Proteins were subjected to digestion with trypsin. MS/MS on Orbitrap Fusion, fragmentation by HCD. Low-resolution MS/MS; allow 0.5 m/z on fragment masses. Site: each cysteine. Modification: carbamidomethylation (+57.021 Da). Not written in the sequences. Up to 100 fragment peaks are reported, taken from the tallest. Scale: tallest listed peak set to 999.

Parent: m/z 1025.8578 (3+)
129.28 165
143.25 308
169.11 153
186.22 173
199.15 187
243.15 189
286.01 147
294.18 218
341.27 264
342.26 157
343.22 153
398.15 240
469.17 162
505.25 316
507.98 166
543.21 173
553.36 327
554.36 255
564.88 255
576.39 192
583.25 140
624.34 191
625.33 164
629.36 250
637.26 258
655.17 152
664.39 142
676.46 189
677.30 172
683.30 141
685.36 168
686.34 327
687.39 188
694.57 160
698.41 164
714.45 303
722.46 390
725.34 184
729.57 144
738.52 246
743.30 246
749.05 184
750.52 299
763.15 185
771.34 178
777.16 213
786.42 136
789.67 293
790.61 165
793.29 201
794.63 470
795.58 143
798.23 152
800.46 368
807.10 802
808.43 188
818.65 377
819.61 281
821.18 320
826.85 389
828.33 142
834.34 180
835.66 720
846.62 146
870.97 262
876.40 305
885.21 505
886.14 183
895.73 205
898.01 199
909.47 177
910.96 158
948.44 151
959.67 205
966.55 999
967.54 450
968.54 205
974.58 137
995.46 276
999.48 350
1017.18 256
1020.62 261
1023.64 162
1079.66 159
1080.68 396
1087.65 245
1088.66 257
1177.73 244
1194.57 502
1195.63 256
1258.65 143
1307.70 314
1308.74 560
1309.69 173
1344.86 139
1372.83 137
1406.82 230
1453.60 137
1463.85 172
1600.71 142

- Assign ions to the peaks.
  a2 143.25
y2 294.18
a4 341.27
y4 553.36
y5 624.34
b15++ 714.45
y7 794.63
y7 isotope 795.58
b17++ 807.10
b18++ 835.66
b9 846.62
b19++ 885.21
y8 909.47
b10 959.67
y9 966.55
y9 isotope 967.54
b21++ 999.48
y10 1079.66
b11 1087.65
y11 1194.57
y11 isotope 1195.63
y12 1307.70
y13 1406.82
y29++ 1453.60
y14 1463.85

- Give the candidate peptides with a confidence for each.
  GLPTSGPHVIQGPGENAGVIDIGDGLACVFK
Chance of being right: 0.99